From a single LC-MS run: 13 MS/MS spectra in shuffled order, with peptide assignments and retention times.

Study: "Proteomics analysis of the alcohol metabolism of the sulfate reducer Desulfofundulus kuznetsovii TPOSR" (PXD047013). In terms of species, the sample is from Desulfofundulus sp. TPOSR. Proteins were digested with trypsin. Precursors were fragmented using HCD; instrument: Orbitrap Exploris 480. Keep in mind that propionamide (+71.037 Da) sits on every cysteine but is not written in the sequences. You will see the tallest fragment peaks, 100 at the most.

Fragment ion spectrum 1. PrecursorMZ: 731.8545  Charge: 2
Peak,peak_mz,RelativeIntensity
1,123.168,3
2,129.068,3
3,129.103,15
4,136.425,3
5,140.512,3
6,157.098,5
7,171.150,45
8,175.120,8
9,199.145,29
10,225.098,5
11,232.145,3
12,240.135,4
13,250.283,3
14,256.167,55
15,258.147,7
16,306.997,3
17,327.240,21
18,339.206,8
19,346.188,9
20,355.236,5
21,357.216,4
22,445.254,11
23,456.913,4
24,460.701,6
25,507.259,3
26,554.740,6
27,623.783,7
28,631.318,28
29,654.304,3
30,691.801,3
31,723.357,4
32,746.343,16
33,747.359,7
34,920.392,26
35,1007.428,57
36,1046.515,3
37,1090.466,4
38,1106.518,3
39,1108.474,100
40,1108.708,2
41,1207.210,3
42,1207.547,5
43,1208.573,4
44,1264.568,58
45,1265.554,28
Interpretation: VVGVTSCDGEVNGR
P(correct): 0.99
Ion assignments: 175.120 [y1], 232.145 [y2], 346.188 [y3], 445.254 [y4], 631.318 [y6], 746.343 [y7], 920.392 [y8], 460.701 [y8(2+)], 1007.428 [y9], 1108.474 [y10], 554.740 [y10(2+)], 1207.547 [y11], 1264.568 [y12], 199.145 [b2], 256.167 [b3], 355.236 [b4], 1090.466 [y10-H2O], 623.783 [y12-H2O(2+)], 171.150 [a2], 327.240 [a4], 129.103 [int VG-CO], 157.098 [int VG], 240.135 [int GVT-H2O], 258.147 [int GVT], 357.216 [int VGVT]
tR = 15.8 min

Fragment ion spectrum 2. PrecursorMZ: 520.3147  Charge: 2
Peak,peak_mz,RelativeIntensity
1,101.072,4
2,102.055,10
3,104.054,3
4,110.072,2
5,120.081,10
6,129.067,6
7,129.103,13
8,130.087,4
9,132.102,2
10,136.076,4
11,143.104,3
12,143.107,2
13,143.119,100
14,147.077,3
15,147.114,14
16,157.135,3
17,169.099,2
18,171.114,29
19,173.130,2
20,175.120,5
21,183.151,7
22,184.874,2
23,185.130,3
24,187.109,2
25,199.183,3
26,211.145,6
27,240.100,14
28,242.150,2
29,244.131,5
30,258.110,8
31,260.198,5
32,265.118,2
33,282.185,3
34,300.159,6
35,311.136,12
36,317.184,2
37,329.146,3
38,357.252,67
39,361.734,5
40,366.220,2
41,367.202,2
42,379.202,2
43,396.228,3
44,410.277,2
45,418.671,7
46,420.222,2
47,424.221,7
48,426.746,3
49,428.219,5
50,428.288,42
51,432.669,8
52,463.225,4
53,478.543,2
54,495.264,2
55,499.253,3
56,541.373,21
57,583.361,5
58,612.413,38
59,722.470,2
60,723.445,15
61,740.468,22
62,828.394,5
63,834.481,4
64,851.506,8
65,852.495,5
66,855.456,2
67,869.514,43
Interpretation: GIEQALAPLK
P(correct): 0.99
Ion assignments: 147.114 [y1], 260.198 [y2], 357.252 [y3], 428.288 [y4], 541.373 [y5], 612.413 [y6], 740.468 [y7], 869.514 [y8], 171.114 [b2], 300.159 [b3], 428.219 [b4], 499.253 [b5], 129.103 [y1-H2O], 130.087 [y1-NH3], 410.277 [y4-H2O], 723.445 [y7-NH3], 851.506 [y8-H2O], 852.495 [y8-NH3], 426.746 [y8-NH3(2+)], 143.119 [a2], 157.135 [int AL-CO], 169.099 [int AP], 183.151 [int PL-CO], 185.130 [int AL], 211.145 [int PL], 240.100 [int EQ-H2O], 258.110 [int EQ], 282.185 [int LAP], 311.136 [int EQA-H2O], 329.146 [int EQA], 101.072 [imm. Q], 102.055 [imm. E]
tR = 28.5 min

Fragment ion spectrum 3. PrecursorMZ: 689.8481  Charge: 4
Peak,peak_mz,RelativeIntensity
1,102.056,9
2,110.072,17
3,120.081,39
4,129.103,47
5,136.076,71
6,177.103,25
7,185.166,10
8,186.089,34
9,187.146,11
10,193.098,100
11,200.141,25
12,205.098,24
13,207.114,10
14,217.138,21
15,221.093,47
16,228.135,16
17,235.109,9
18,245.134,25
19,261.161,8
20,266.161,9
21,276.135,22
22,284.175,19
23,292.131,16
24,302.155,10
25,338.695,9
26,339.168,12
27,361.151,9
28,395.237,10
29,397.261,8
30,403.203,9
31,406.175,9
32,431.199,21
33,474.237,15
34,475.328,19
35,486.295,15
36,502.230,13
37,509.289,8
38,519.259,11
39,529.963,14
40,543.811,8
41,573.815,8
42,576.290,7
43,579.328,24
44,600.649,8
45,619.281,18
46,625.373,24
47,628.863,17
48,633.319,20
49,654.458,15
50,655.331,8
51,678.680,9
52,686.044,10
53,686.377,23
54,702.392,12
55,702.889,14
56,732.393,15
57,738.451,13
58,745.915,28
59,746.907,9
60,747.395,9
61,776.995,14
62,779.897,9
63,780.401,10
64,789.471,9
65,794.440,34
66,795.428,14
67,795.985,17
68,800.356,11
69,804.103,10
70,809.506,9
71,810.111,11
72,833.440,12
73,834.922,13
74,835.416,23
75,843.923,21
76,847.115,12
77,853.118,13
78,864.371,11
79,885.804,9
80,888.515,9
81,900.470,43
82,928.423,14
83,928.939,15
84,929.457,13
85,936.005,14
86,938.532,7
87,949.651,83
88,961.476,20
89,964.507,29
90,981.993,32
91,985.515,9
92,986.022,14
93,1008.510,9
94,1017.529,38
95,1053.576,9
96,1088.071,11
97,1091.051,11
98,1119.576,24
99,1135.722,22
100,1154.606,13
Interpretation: GYANLGFAYLQM[Oxidation]EKTDEAIEVLHK
P(correct): 0.99
Ion assignments: 284.175 [y2], 397.261 [y3], 625.373 [y5], 738.451 [y6], 809.506 [y7], 938.532 [y8], 1053.576 [y9], 1154.606 [y10], 779.897 [y13(2+)], 843.923 [y14(2+)], 900.470 [y15(2+)], 600.649 [y15(3+)], 981.993 [y16(2+)], 1017.529 [y17(2+)], 678.680 [y17(3+)], 1091.051 [y18(2+)], 1119.576 [y19(2+)], 221.093 [b2], 292.131 [b3], 406.175 [b4], 519.259 [b5], 576.290 [b6], 129.103 [y1-H2O], 266.161 [y2-H2O], 834.922 [y14-H2O(2+)], 835.416 [y14-NH3(2+)], 985.515 [y17-CH4SO(2+)], 1008.510 [y17-H2O(2+)], 502.230 [b5-NH3], 193.098 [a2], 276.135 [int GFA], 102.056 [imm. E], 110.072 [imm. H], 120.081 [imm. F], 136.076 [imm. Y], 780.401 [y13(2+) 13C], 986.022 [y17-CH4SO(2+) 13C]
tR = 35.4 min

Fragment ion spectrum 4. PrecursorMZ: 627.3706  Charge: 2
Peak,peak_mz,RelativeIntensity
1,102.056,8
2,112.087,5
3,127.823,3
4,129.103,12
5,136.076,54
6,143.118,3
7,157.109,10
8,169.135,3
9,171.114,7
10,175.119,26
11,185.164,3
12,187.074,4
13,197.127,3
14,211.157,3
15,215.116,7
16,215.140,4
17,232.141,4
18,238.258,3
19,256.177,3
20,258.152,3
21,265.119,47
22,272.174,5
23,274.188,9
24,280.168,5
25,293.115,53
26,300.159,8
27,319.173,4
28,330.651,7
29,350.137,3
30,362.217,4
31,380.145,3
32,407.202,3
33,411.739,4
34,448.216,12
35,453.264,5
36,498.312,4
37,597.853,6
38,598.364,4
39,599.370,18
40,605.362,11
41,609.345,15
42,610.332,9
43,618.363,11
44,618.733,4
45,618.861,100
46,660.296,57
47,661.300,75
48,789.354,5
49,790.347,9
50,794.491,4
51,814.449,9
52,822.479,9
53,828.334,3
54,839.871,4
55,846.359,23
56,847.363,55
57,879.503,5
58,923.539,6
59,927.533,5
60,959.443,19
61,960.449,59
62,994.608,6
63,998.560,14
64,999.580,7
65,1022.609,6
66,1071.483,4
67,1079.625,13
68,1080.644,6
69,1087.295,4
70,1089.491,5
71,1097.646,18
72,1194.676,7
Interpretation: RVALGEPVTVGR
P(correct): 0.99
Ion assignments: 175.119 [y1], 232.141 [y2], 814.449 [y8], 927.533 [y9], 998.560 [y10], 1097.646 [y11], 256.177 [b2], 362.217 [b7(2+)], 822.479 [b8], 411.739 [b8(2+)], 923.539 [b9], 1022.609 [b10], 1079.625 [b11], 157.109 [y1-H2O], 215.116 [y2-NH3], 609.345 [b6-NH3], 453.264 [b9-H2O(2+)], 794.491 [a8], 994.608 [a10], 618.363 [p-H2O(2+)], 618.861 [p-NH3(2+)], 300.159 [int LGE], 102.056 [imm. E], 112.087 [imm. R-NH3]
tR = 18.7 min

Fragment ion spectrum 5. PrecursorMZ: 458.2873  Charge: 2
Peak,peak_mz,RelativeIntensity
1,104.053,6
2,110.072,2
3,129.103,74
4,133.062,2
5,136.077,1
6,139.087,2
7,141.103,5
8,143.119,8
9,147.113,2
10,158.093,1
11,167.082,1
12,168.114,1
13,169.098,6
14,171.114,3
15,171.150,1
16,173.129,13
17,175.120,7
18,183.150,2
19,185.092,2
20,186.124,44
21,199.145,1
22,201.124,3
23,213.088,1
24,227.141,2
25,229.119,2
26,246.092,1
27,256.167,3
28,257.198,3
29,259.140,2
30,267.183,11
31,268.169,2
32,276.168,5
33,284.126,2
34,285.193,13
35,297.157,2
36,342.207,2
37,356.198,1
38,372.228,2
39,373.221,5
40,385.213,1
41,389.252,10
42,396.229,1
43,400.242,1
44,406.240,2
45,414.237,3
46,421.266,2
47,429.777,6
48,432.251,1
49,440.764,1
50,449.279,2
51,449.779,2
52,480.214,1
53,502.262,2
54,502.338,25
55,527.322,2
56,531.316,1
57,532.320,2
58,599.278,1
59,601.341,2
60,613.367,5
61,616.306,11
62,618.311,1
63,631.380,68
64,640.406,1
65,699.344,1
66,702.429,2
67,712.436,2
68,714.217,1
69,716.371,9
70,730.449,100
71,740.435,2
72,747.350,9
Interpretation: GKVELLTR
P(correct): 0.99
Ion assignments: 175.120 [y1], 276.168 [y2], 389.252 [y3], 502.338 [y4], 631.380 [y5], 730.449 [y6], 429.777 [y7(2+)], 186.124 [b2], 285.193 [b3], 414.237 [b4], 527.322 [b5], 640.406 [b6], 158.093 [y1-NH3], 259.140 [y2-NH3], 372.228 [y3-NH3], 613.367 [y5-H2O], 712.436 [y6-H2O], 421.266 [y7-NH3(2+)], 168.114 [b2-H2O], 169.098 [b2-NH3], 267.183 [b3-H2O], 268.169 [b3-NH3], 396.229 [b4-H2O], 257.198 [a3], 449.279 [p-H2O(2+)], 201.124 [int VE-CO], 229.119 [int VE], 342.207 [int VEL]
tR = 15.7 min

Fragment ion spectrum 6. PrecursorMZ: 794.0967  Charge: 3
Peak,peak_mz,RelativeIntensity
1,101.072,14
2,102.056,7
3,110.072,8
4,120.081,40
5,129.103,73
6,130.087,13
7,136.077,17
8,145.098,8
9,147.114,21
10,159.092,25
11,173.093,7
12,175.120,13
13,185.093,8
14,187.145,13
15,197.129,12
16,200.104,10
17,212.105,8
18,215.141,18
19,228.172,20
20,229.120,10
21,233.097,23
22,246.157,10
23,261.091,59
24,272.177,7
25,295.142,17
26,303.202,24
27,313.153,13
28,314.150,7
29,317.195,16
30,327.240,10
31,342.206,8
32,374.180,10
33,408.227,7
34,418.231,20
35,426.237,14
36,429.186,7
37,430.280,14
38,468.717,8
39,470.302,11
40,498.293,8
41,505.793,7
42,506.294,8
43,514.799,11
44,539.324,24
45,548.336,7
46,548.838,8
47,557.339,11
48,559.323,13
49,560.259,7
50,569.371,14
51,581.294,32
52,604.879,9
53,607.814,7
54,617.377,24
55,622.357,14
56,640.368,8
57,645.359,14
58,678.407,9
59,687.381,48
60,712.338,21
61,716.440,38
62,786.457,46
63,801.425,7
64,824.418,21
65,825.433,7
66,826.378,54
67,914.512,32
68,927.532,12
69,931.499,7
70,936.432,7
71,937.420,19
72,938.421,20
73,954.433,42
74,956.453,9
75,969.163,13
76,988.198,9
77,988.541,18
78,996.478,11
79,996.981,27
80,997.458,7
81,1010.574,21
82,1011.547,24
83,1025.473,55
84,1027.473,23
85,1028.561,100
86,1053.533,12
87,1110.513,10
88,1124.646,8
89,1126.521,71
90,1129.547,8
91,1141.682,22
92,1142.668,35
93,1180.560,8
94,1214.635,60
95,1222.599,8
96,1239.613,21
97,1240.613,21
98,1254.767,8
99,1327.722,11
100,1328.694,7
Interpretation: VKVELFPGGTLLTAQNMYDGVK
P(correct): 0.99
Ion assignments: 147.114 [y1], 303.202 [y3], 418.231 [y4], 581.294 [y5], 712.338 [y6], 826.378 [y7], 954.433 [y8], 1025.473 [y9], 1126.521 [y10], 1239.613 [y11], 228.172 [b2], 327.240 [b3], 569.371 [b5], 716.440 [b6], 927.532 [b9], 1028.561 [b10], 514.799 [b10(2+)], 1141.682 [b11], 1254.767 [b12], 678.407 [b13(2+)], 129.103 [y1-H2O], 130.087 [y1-NH3], 936.432 [y8-H2O], 937.420 [y8-NH3], 468.717 [y8-H2O(2+)], 1222.599 [y11-NH3], 824.418 [y16-NH3(2+)], 1010.574 [b10-H2O], 1011.547 [b10-NH3], 505.793 [b10-H2O(2+)], 1124.646 [b11-NH3], 145.098 [int TA-CO], 173.093 [int TA], 187.145 [int TL-CO], 197.129 [int TL-H2O], 200.104 [int AQ], 212.105 [int PGG], 215.141 [int TL], 229.120 [int VE], 313.153 [int PGGT], 342.206 [int VEL], 426.237 [int PGGTL], 470.302 [int KVEL], 539.324 [int PGGTLL], 101.072 [imm. Q], 102.056 [imm. E], 120.081 [imm. F], 136.077 [imm. Y], 506.294 [b10-H2O(2+) 13C], 938.421 [y8-NH3 13C], 1240.613 [y11 13C]
tR = 39.2 min

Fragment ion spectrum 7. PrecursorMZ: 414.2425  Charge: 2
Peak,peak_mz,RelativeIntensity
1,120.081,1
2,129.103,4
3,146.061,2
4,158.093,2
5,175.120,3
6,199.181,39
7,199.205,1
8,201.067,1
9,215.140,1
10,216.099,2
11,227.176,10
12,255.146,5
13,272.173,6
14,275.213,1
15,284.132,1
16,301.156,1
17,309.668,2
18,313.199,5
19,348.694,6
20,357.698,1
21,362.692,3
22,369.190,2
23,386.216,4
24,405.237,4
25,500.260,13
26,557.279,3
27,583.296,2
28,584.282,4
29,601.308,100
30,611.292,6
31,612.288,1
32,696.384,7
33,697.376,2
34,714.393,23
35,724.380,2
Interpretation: LLTNNPR
P(correct): 0.99
Ion assignments: 175.120 [y1], 272.173 [y2], 386.216 [y3], 500.260 [y4], 601.308 [y5], 301.156 [y5(2+)], 714.393 [y6], 357.698 [y6(2+)], 227.176 [b2], 158.093 [y1-NH3], 255.146 [y2-NH3], 369.190 [y3-NH3], 583.296 [y5-H2O], 584.282 [y5-NH3], 696.384 [y6-H2O], 348.694 [y6-H2O(2+)], 199.181 [a2], 405.237 [p-H2O(2+)], 215.140 [int LT], 216.099 [int TN]
tR = 11.7 min

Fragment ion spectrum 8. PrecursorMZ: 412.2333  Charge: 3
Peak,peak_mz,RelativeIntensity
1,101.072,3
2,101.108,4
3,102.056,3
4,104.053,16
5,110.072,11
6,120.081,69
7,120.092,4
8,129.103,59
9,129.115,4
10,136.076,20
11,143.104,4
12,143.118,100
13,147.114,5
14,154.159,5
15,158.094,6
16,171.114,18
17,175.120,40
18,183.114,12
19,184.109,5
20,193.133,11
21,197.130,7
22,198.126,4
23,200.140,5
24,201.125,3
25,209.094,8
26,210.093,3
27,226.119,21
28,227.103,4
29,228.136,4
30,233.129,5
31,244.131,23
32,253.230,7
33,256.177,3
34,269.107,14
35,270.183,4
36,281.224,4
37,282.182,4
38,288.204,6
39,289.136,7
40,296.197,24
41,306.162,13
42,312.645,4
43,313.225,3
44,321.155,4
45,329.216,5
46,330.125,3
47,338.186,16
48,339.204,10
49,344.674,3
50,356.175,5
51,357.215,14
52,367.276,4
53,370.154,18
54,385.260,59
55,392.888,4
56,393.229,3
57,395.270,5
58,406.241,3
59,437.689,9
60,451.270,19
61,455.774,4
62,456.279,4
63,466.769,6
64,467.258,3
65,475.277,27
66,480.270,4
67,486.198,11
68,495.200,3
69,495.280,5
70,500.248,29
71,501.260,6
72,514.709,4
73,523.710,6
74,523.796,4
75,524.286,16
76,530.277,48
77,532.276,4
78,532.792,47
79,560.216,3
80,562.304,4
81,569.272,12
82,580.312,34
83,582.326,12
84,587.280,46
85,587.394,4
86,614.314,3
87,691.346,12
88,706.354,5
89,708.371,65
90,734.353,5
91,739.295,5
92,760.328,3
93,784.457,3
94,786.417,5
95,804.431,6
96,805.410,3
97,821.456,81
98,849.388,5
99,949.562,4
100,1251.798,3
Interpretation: AVDKLQELYR
P(correct): 0.99
Ion assignments: 175.120 [y1], 338.186 [y2], 451.270 [y3], 580.312 [y4], 708.371 [y5], 821.456 [y6], 949.562 [y7], 475.277 [y7(2+)], 532.792 [y8(2+)], 582.326 [y9(2+)], 171.114 [b2], 158.094 [y1-NH3], 321.155 [y2-NH3], 562.304 [y4-H2O], 691.346 [y5-NH3], 804.431 [y6-NH3], 466.769 [y7-NH3(2+)], 524.286 [y8-NH3(2+)], 143.118 [a2], 244.131 [int DK], 357.215 [int DKL], 101.072 [imm. Q], 101.108 [imm. K], 102.056 [imm. E], 129.115 [imm. R], 136.076 [imm. Y]
tR = 22.0 min

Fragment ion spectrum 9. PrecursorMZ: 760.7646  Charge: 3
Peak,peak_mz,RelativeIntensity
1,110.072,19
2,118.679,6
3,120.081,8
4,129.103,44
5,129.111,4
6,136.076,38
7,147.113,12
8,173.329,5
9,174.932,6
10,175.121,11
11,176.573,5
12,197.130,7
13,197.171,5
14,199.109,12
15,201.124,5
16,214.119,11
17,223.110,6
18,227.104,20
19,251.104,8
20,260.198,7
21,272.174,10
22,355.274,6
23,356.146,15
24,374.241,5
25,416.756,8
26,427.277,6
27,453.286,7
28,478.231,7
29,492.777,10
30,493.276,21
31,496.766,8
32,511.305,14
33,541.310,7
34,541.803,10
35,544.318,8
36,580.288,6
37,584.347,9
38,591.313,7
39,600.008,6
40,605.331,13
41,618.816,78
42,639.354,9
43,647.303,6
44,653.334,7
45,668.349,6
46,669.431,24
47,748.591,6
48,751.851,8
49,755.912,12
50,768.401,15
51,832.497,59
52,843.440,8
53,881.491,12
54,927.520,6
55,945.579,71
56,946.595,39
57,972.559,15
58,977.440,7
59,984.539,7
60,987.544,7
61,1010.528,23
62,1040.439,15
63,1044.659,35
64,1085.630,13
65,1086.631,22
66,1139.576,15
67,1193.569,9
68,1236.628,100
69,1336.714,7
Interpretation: KLINSLYIVPEELEQHNLK
P(correct): 0.99
Ion assignments: 147.113 [y1], 260.198 [y2], 374.241 [y3], 511.305 [y4], 639.354 [y5], 768.401 [y6], 881.491 [y7], 1010.528 [y8], 1139.576 [y9], 1236.628 [y10], 618.816 [y10(2+)], 668.349 [y11(2+)], 355.274 [b3], 669.431 [b6], 832.497 [b7], 416.756 [b7(2+)], 945.579 [b8], 1044.659 [b9], 129.103 [y1-H2O], 496.766 [y8-H2O(2+)], 197.130 [int VP], 199.109 [int PE-CO], 201.124 [int SL], 227.104 [int PE], 356.146 [int PEE], 478.231 [int NSLY], 110.072 [imm. H], 136.076 [imm. Y]
tR = 34.6 min

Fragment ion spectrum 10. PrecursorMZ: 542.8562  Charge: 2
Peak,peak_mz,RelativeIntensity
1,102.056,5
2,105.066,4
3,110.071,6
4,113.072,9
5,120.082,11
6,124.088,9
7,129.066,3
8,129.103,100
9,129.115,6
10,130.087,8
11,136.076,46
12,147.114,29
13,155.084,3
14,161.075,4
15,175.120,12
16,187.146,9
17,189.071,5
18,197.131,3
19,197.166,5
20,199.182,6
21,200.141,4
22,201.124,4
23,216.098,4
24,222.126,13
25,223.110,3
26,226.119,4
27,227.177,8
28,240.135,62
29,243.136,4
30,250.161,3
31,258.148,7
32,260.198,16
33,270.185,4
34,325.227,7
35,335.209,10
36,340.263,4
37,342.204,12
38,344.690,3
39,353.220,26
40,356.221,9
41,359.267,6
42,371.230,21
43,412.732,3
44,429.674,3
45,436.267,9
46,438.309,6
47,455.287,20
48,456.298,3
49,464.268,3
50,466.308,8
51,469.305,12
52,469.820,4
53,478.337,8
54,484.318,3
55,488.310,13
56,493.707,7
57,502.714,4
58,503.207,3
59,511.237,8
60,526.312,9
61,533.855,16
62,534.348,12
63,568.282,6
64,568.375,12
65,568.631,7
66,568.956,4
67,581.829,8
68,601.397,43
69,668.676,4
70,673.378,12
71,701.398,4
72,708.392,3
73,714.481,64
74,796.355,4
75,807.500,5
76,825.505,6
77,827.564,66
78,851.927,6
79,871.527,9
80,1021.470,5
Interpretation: EKIILEVIK
P(correct): 0.99
Ion assignments: 147.114 [y1], 260.198 [y2], 359.267 [y3], 488.310 [y4], 601.397 [y5], 714.481 [y6], 827.564 [y7], 478.337 [y8(2+)], 258.148 [b2], 371.230 [b3], 484.318 [b4], 825.505 [b7], 129.103 [y1-H2O], 130.087 [y1-NH3], 469.820 [y8-NH3(2+)], 240.135 [b2-H2O], 353.220 [b3-H2O], 466.308 [b4-H2O], 807.500 [b7-H2O], 102.056 [a1], 533.855 [p-H2O(2+)], 534.348 [p-NH3(2+)], 199.182 [int II-CO], 227.177 [int II], 243.136 [int LE], 340.263 [int IIL], 342.204 [int LEV], 356.221 [int ILE], 455.287 [int ILEV], 469.305 [int IILE]
tR = 26.3 min

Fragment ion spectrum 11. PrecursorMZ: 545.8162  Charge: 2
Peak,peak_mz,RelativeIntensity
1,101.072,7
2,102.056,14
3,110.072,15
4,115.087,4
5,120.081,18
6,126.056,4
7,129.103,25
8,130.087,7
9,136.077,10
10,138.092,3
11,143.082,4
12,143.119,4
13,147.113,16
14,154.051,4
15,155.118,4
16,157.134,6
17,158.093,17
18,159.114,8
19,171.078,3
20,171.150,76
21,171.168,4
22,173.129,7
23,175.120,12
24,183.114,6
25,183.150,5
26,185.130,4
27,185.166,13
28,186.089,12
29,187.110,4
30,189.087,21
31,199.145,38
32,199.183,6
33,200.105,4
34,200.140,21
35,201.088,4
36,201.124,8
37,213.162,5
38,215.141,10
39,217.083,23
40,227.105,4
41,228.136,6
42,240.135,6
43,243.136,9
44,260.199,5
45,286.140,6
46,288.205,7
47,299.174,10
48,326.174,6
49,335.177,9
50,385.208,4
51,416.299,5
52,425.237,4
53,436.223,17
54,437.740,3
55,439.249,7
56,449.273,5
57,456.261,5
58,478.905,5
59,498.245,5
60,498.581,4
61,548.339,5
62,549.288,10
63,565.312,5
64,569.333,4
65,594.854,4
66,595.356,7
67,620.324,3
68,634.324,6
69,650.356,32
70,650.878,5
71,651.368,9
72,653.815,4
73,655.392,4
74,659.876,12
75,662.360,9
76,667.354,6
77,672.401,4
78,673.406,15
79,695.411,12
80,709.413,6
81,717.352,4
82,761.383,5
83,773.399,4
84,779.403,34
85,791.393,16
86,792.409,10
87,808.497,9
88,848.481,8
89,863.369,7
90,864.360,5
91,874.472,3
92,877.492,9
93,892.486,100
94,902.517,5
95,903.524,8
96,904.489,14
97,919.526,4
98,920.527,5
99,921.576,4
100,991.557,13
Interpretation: VVLETLTGMK
P(correct): 0.99
Ion assignments: 147.113 [y1], 335.177 [y3], 436.223 [y4], 650.356 [y6], 779.403 [y7], 892.486 [y8], 991.557 [y9], 199.145 [b2], 129.103 [y1-H2O], 130.087 [y1-NH3], 761.383 [y7-H2O], 874.472 [y8-H2O], 437.740 [y8-H2O(2+)], 171.150 [a2], 102.056 [imm. E]
tR = 28.8 min

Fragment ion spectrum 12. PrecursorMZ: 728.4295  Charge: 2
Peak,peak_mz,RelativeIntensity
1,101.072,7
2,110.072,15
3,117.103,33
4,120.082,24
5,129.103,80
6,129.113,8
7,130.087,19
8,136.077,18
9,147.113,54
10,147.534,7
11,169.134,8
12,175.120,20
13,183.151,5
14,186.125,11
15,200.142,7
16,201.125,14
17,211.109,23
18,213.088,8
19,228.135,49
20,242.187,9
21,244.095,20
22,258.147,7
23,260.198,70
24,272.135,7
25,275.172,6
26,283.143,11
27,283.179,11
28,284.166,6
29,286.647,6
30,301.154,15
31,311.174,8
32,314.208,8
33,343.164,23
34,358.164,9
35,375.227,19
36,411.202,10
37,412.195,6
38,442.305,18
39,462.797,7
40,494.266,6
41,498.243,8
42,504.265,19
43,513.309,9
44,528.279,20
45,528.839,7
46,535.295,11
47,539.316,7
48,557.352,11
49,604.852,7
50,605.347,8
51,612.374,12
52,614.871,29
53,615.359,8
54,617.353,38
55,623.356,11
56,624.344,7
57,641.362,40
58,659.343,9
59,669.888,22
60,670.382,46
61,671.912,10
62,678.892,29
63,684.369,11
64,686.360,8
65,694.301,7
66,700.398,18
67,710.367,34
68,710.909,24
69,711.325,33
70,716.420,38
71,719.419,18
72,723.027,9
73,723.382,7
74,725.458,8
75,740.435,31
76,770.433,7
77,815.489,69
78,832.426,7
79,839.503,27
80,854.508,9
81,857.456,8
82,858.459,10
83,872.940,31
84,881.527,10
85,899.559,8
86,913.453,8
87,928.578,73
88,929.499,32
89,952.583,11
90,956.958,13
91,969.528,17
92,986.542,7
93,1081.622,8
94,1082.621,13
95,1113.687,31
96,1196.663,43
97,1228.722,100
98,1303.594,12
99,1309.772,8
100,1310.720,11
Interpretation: VQDGKIVVLEDLK
P(correct): 0.99
Ion assignments: 147.113 [y1], 260.198 [y2], 375.227 [y3], 504.265 [y4], 617.353 [y5], 716.420 [y6], 815.489 [y7], 928.578 [y8], 528.839 [y9(2+)], 1113.687 [y10], 557.352 [y10(2+)], 1228.722 [y11], 614.871 [y11(2+)], 678.892 [y12(2+)], 228.135 [b2], 343.164 [b3], 528.279 [b5], 641.362 [b6], 740.435 [b7], 839.503 [b8], 952.583 [b9], 1081.622 [b10], 1196.663 [b11], 129.103 [y1-H2O], 130.087 [y1-NH3], 242.187 [y2-H2O], 669.888 [y12-H2O(2+)], 670.382 [y12-NH3(2+)], 211.109 [b2-NH3], 623.356 [b6-H2O], 624.344 [b6-NH3], 200.142 [a2], 719.419 [p-H2O(2+)], 186.125 [int GK], 244.095 [int QD], 301.154 [int DGK], 358.164 [int LED], 101.072 [imm. Q]
tR = 27.9 min

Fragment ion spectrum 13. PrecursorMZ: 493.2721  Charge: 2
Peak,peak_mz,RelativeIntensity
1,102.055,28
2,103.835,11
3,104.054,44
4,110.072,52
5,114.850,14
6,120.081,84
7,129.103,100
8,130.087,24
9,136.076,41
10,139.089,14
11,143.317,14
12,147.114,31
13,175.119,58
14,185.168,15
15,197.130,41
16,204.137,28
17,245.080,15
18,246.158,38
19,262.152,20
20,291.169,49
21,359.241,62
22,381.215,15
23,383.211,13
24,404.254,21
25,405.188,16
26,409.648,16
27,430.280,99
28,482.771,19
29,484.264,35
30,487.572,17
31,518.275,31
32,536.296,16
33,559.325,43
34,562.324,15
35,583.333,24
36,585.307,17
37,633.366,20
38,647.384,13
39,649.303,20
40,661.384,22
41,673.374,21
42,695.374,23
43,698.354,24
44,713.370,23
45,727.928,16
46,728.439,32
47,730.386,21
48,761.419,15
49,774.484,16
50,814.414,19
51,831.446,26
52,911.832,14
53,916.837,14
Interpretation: [Gln->pyro-Glu]-QLNDKISGK
P(correct): 0.99
Ion assignments: 147.114 [y1], 204.137 [y2], 291.169 [y3], 404.254 [y4], 647.384 [y6], 761.419 [y7], 381.215 [y7(2+)], 695.374 [b6], 129.103 [y1-H2O], 130.087 [y1-NH3], 197.130 [a2], 484.264 [p-H2O(2+)]
Probable co-eluting peptide: M[Oxidation]KELMTGNEAIAR (3+), giving 175.119 [y1], 246.158 [y2], 359.241 [y3], 430.280 [y4], 559.325 [y5], 730.386 [y7]
tR = 16.0 min